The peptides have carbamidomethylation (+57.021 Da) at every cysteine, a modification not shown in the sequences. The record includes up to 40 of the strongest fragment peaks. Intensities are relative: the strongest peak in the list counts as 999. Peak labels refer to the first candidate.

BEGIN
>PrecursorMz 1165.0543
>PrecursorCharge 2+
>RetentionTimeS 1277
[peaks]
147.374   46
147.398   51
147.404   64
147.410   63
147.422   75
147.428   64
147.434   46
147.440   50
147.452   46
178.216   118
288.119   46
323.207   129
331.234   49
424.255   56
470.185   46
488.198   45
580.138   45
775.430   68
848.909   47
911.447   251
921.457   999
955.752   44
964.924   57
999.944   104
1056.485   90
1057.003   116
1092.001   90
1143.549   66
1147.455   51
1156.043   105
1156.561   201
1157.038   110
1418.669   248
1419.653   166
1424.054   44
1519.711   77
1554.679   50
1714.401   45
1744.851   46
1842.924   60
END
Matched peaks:
m/z 331.234: y3 +IAK
m/z 775.430: y8
m/z 1418.669: y14
m/z 1519.711: y15 +T
m/z 1744.851: y17 +PK
m/z 921.457: y18++ +P
m/z 1057.003: y21++ +AAE
m/z 288.119: b3 +SEA
m/z 488.198: b5 +AE
m/z 911.447: b9
m/z 1554.679: b15
m/z 999.944: b20++
m/z 1056.485: b21++ +I
m/z 1092.001: b22++ +A
m/z 470.185: b5-H2O
m/z 1156.043: precursor-H2O++
m/z 323.207: PPK internal
m/z 424.255: PPKT internal
Ranking:
#1 SEAAEPPKTPPSSCDSTNAAIAK (0.90)
Modifications: only the fixed ones
Precursor mass error: +1.6 ppm
Share of listed intensity explained: 63%
Backbone bonds with an ion: 10 of 22
Measured neutral mass: 2328.094 Da

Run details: Sample details: run type: standard. For these spectra the fragmentation method was HCD. Origin: chemical peptide synthesis.